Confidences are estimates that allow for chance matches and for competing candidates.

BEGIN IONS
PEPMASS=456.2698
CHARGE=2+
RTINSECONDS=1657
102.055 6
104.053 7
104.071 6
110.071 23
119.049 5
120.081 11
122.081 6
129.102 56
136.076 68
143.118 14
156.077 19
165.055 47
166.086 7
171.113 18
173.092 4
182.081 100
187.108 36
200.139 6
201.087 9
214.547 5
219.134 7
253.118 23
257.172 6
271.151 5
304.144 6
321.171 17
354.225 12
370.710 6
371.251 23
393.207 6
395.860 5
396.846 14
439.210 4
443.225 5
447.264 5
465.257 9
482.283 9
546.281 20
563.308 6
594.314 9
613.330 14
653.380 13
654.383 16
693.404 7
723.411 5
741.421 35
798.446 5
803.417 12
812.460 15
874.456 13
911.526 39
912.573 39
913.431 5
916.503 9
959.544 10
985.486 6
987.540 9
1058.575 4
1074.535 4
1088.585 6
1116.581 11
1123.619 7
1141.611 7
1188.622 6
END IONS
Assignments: y2 (219.134), y4 (443.225), y6 (613.330), y7 (741.421), y8 (812.460), b2 (171.113), b7 (693.404), y7-H2O (723.411), a2 (143.118), parent-H2O^2+ (447.264), parent (911.526), immonium H (110.071)
Best hit: VAKAVSHSL, confident, 98%
PTMs: none; Precursor mass error: +1.6 ppm; Matched intensity: 20%; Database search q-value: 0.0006; Protein match: Talin-2 (TLN2, Q9Y4G6); Protein positions: 1190-1198; Measured neutral mass: 910.525 Da

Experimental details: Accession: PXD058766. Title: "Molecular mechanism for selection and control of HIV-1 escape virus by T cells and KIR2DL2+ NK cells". Species in the dataset: Homo sapiens and Human immunodeficiency virus 1. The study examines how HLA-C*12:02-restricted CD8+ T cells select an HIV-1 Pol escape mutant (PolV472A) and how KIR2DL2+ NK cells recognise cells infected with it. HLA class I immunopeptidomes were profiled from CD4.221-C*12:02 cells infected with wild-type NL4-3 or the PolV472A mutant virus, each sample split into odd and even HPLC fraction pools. Conditions of this sample: strain: CD4.221-C*12:02; material: B lymphoblastoid cells; treatment: HIV-1 NL4-3 PolV472A infection; genotype: virus Pol V472A mutant; time: 3 days post infection; extract: HLA class I peptides (W6/32 immunoprecipitation); fraction: odd fraction pool. Data were acquired on peptides that had not been treated with a protease. The experiment used Q Exactive HF as its mass spectrometer.